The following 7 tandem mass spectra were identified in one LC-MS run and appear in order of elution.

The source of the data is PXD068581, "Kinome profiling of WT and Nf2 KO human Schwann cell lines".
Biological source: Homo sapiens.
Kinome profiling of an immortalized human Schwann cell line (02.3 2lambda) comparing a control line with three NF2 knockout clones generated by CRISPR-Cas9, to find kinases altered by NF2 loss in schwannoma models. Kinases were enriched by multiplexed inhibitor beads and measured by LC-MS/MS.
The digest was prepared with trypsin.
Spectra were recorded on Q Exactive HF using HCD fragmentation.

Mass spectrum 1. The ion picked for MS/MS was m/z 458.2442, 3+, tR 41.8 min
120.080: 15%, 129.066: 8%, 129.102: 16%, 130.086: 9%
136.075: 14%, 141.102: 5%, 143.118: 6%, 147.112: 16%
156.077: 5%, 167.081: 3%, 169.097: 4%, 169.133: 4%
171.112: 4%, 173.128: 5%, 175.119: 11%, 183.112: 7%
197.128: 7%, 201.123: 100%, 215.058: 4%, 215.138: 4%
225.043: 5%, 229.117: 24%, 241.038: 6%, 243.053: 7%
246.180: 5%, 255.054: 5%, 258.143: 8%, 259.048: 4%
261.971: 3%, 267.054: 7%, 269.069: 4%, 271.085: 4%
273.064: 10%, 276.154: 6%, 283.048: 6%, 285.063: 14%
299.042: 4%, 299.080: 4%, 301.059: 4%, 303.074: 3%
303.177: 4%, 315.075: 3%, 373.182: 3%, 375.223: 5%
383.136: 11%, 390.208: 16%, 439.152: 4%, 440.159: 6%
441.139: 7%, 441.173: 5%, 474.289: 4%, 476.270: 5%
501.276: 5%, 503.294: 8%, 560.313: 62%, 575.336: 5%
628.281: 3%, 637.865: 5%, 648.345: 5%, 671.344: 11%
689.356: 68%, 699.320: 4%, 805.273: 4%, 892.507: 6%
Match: AGNTHFAVVTVEK
Probability correct: 90%
Formula: C61H97N17O19
Share of listed intensity explained: 16%
Species: Homo sapiens
Precursor neutral mass: 1371.711 Da
Specificity: one end was not made by the enzyme
Identified fragments: 147.112 y1 | 276.154 y2 | 375.223 y3 | 476.270 y4 | 575.336 y5 | 892.507 y8 | 129.066 b2 | 628.281 b6 | 699.320 b7 | 129.102 y1-H2O | 130.086 y1-NH3 | 258.143 y2-H2O | 120.080 Imm-F

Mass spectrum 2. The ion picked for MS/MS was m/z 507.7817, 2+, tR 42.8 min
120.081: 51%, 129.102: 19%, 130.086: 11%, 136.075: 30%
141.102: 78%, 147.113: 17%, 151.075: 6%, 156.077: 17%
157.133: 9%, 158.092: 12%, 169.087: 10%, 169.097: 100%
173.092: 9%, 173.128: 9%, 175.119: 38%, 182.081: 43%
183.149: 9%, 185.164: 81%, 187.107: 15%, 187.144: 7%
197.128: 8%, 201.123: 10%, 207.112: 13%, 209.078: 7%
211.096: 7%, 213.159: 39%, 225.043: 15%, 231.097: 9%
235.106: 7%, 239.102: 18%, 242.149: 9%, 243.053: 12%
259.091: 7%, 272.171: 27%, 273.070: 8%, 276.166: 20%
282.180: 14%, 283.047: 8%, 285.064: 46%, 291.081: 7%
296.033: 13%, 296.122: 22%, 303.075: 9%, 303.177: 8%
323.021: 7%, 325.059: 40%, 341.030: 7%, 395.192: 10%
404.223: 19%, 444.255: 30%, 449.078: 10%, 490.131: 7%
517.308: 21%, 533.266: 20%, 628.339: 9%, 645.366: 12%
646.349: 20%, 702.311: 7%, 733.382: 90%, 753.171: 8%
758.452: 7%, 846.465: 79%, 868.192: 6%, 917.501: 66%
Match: PALSLQETR
Probability correct: 98%
Formula: C43H75N13O15
Share of listed intensity explained: 39%
Species: Homo sapiens
Precursor neutral mass: 1013.549 Da
Identified fragments: 175.119 y1 | 276.166 y2 | 533.266 y4 | 646.349 y5 | 733.382 y6 | 846.465 y7 | 917.501 y8 | 169.097 b2 | 282.180 b3 | 158.092 y1-NH3 | 628.339 y5-H2O | 141.102 a2

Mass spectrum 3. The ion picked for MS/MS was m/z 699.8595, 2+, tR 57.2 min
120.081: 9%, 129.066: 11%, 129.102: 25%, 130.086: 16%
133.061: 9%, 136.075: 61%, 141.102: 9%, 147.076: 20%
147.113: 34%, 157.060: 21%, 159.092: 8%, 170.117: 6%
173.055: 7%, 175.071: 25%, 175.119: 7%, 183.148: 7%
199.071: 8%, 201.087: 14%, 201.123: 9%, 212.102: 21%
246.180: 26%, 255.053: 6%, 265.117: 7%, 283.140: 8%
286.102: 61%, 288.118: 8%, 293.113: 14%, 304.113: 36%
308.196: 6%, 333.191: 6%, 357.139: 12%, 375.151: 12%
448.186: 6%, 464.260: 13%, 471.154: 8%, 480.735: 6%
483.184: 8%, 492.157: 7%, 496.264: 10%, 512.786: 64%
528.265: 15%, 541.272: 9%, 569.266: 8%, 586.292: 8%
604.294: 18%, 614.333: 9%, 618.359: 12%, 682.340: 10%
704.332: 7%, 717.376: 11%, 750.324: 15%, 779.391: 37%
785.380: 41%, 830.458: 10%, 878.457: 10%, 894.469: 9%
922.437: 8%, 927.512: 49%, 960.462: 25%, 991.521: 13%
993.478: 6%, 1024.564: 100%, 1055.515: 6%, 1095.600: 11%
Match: SSEAPPLINEDVK
Probability correct: 99%
Formula: C60H99N15O23
Share of listed intensity explained: 55%
Species: Homo sapiens
Precursor neutral mass: 1397.704 Da
Specificity: one end was not made by the enzyme
Identified fragments: 147.113 y1 | 246.180 y2 | 604.294 y5 | 717.376 y6 | 830.458 y7 | 927.512 y8 | 464.260 y8²⁺ | 1024.564 y9 | 512.786 y9²⁺ | 1095.600 y10 | 175.071 b2 | 304.113 b3 | 375.151 b4 | 682.340 b7 | 129.102 y1-H2O | 130.086 y1-NH3 | 157.060 b2-H2O | 286.102 b3-H2O | 357.139 b4-H2O | 147.076 a2 | 201.087 int. EA | 288.118 int. SEA | 308.196 int. PPL

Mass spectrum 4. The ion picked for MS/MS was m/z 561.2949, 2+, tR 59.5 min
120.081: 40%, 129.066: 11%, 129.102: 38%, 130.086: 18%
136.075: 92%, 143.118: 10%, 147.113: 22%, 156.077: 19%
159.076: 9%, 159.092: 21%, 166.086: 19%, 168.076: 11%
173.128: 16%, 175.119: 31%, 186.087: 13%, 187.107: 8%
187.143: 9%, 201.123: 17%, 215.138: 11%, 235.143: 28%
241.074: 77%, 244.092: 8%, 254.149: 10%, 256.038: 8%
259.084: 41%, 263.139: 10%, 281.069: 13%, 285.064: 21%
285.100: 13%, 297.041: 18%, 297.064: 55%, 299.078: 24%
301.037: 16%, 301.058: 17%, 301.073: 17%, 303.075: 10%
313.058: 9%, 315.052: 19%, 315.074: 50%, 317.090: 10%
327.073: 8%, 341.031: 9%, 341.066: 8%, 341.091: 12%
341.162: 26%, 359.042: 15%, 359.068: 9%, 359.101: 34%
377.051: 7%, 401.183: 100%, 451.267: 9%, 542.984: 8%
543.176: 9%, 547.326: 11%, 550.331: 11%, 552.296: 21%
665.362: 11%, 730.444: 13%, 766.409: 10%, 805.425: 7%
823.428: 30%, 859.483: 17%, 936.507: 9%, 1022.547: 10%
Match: QGIGTDVYLR
Probability correct: 90%
Formula: C49H80N14O16
Share of listed intensity explained: 20%
Species: Homo sapiens
Precursor neutral mass: 1120.575 Da
Specificity: one end was not made by the enzyme
Identified fragments: 175.119 y1 | 451.267 y3 | 550.331 y4 | 665.362 y5 | 766.409 y6 | 823.428 y7 | 936.507 y8 | 186.087 b2 | 805.425 y7-H2O | 168.076 b2-H2O | 552.296 parent-H2O²⁺ | 136.075 Imm-Y

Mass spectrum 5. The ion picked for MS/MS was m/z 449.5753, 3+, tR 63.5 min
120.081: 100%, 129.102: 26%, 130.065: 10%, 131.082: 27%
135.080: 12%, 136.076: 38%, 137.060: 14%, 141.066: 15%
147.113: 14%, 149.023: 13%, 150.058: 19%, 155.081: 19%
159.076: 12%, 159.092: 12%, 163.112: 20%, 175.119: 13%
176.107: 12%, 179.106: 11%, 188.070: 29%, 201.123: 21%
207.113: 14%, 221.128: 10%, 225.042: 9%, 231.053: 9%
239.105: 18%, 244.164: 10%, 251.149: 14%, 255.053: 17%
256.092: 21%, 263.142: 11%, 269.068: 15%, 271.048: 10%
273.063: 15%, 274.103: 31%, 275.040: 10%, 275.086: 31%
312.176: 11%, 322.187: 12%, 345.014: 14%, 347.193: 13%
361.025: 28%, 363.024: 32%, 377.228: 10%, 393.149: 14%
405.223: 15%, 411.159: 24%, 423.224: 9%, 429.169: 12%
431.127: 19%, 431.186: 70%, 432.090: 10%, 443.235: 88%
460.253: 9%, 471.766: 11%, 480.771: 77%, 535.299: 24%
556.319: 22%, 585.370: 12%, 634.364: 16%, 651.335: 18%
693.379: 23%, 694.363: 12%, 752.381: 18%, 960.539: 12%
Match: ASDIPGLHLPGGGR
Probability correct: 99%
Formula: C58H95N19O18
Share of listed intensity explained: 28%
Species: Homo sapiens
Precursor neutral mass: 1345.704 Da
Specificity: one end was not made by the enzyme
Identified fragments: 175.119 y1 | 443.235 y5 | 556.319 y6 | 693.379 y7 | 347.193 y7²⁺ | 960.539 y10 | 480.771 y10²⁺ | 159.076 b2 | 274.103 b3 | 141.066 b2-H2O | 256.092 b3-H2O | 131.082 a2 | 405.223 int. PGLH

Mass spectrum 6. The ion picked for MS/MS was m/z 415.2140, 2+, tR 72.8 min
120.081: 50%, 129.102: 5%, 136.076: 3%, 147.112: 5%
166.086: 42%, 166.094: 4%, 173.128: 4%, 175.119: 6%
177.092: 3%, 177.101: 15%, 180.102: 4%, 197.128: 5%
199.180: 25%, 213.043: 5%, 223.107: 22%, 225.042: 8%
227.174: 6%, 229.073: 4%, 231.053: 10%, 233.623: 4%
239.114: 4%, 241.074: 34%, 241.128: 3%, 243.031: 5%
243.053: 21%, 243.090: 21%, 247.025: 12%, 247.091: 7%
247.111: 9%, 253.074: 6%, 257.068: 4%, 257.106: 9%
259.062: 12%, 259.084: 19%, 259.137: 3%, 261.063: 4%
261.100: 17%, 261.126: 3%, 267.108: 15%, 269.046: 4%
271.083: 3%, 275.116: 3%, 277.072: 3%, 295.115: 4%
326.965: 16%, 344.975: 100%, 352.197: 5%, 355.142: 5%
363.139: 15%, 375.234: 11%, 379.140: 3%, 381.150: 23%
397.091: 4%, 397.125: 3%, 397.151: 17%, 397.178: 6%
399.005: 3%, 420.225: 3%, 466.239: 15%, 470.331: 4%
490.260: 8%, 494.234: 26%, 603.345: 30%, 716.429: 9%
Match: HENILGF
Probability correct: 98%
Formula: C38H56N10O11
Share of listed intensity explained: 28%
Precursor neutral mass: 828.413 Da
Specificity: one end was not made by the enzyme
Identified fragments: 166.086 y1 | 223.107 y2 | 267.108 b2 | 381.150 b3 | 494.234 b4 | 363.139 b3-H2O | 239.114 a2 | 466.239 a4 | 120.081 Imm-F

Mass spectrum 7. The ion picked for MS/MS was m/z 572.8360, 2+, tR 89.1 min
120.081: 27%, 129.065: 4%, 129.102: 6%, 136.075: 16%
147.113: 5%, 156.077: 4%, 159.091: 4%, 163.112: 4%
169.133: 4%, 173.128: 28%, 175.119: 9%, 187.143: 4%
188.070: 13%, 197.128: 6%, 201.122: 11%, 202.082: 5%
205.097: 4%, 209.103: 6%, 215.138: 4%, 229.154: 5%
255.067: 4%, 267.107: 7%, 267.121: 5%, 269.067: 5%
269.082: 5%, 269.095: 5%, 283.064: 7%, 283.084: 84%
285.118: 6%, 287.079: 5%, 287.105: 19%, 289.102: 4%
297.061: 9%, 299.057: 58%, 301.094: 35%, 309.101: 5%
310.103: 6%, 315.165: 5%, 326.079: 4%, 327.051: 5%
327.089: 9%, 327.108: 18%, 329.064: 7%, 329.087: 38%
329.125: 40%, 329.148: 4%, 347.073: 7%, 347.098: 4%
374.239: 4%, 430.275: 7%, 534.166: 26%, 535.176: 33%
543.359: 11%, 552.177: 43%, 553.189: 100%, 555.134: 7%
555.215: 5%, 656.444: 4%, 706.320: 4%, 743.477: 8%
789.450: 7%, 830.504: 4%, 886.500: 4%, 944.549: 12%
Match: SLNSSILAALR
Probability correct: 90%
Formula: C49H89N15O16
Share of listed intensity explained: 12%
Species: Homo sapiens
Precursor neutral mass: 1143.657 Da
Specificity: one end was not made by the enzyme
Identified fragments: 175.119 y1 | 430.275 y4 | 543.359 y5 | 656.444 y6 | 743.477 y7 | 830.504 y8 | 944.549 y9 | 201.122 b2 | 315.165 b3 | 173.128 a2